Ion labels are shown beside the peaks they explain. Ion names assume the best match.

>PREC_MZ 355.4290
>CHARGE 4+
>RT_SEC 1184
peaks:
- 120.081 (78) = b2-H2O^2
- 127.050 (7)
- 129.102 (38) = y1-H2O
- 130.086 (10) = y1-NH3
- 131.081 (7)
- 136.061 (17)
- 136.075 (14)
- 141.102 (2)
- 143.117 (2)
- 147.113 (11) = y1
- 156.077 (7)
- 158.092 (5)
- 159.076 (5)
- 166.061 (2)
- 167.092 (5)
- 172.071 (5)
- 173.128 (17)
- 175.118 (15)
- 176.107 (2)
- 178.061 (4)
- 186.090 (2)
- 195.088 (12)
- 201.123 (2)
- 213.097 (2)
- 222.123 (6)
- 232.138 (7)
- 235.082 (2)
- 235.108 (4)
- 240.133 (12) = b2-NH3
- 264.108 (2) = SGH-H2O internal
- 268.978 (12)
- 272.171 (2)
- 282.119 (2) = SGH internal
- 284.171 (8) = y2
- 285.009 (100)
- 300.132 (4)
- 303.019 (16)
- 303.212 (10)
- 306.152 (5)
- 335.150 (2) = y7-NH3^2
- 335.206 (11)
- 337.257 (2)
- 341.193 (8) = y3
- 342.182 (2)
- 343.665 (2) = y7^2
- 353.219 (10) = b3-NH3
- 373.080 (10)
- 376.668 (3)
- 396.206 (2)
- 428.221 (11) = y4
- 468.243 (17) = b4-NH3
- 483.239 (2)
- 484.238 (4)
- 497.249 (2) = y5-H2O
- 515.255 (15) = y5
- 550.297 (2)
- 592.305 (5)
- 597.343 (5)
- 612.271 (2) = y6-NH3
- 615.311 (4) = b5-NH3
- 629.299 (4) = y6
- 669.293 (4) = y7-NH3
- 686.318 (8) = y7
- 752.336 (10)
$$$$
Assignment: QKLDFTGNSSGHK (confidence 99%)
Modified residues: none | Chemical formula: C60H95N19O21 | Monoisotopic mass: 1417.6950 Da | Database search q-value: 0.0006 | Observed mass: 1417.687 Da

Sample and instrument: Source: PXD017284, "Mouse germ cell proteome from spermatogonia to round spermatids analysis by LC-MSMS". This one is from Mus musculus. Sample details: material: male germ cells; fraction: fraction 3. The peptides come from proteins digested with trypsin. Acquisition: HCD on Q Exactive HF.